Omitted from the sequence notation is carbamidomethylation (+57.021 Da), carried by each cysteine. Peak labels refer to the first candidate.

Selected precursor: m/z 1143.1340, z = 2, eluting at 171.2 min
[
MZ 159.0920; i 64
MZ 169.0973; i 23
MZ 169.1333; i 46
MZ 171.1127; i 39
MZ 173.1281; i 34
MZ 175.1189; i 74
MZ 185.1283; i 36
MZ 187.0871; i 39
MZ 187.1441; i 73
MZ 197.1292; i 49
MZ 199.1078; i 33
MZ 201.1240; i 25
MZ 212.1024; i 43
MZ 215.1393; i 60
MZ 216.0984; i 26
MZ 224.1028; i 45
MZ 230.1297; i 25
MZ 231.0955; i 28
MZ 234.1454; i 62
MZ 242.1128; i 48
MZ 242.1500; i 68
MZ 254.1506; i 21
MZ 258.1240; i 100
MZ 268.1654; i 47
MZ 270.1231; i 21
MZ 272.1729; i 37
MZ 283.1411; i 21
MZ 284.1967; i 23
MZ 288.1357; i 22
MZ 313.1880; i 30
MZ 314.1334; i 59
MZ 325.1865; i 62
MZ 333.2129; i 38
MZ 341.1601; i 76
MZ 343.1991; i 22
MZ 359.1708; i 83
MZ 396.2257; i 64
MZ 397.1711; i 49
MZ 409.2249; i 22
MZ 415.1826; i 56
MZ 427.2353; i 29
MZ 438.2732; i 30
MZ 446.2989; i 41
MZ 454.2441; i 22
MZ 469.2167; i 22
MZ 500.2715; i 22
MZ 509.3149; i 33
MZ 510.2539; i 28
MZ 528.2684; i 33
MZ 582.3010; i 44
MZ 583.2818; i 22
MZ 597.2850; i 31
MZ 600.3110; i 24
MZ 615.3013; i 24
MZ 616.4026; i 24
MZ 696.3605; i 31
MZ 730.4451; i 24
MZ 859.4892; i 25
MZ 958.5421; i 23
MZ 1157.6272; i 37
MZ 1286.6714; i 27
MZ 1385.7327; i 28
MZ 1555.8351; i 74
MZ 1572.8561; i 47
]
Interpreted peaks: imm(W) = 159.0920, a2 = 230.1297, y2 = 234.1454, IAG internal = 242.1500, b2 = 258.1240, GLP internal = 268.1654, GII internal = 284.1967, PTD internal = 314.1334, y3 = 333.2129, b3-H2O = 341.1601, TIAG internal = 343.1991, b3 = 359.1708, PTDT internal = 415.1826, y4 = 446.2989, b4-H2O = 454.2441, PTDTL internal = 528.2684, b6-H2O = 582.3010, b6 = 600.3110, PTDTLS internal = 615.3013, y6 = 616.4026, y7 = 730.4451, y8 = 859.4892, y15-NH3 = 1555.8351, y15 = 1572.8561
Leading candidate: AWTIAGLPTDTLSVENGIIVSK, probability 99%
Share of listed intensity explained: 44% | Bond coverage: 10 of 21 | Protein: Uncharacterized protein (CHLRE_09g392282v5, A0A2K3DE97) | Residues: 3092-3113 | Organism: Chlamydomonas reinhardtii

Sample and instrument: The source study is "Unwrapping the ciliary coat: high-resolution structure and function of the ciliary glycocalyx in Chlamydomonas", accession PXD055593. The sample is from Chlamydomonas reinhardtii. The proteins had been digested by trypsin. Fragmentation: HCD; instrument: Q Exactive HF.